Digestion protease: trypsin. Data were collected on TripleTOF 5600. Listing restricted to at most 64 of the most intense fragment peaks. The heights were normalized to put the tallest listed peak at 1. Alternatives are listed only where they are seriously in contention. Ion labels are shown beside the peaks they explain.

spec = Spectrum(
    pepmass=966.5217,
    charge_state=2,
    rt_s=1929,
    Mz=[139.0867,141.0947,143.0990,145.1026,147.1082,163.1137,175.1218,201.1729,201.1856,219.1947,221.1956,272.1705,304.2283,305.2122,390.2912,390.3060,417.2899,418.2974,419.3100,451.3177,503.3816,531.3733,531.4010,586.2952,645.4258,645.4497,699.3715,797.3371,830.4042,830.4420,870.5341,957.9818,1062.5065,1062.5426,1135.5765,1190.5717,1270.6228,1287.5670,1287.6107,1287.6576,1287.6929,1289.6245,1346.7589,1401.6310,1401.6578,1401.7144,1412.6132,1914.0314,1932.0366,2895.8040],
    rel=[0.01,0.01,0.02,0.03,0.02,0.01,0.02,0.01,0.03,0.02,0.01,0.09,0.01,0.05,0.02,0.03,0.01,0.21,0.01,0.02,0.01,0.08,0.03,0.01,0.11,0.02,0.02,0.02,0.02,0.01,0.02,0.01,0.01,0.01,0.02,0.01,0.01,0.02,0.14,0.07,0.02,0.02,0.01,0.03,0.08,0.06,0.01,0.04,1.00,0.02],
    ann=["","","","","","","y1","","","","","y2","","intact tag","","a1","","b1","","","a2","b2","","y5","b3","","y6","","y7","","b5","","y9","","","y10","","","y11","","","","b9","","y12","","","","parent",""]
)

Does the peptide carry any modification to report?
Yes. Present: an iTRAQ 8-plex tag on the N-terminus.

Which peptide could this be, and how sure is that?
(itraq8)-LINPQTMMLGQEPR
Confidence: confident
Alternative assignments: -

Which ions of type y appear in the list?
y1, y2, y5, y6, y7, y9, y10, y11 and y12.

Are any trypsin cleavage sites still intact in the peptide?
It has none.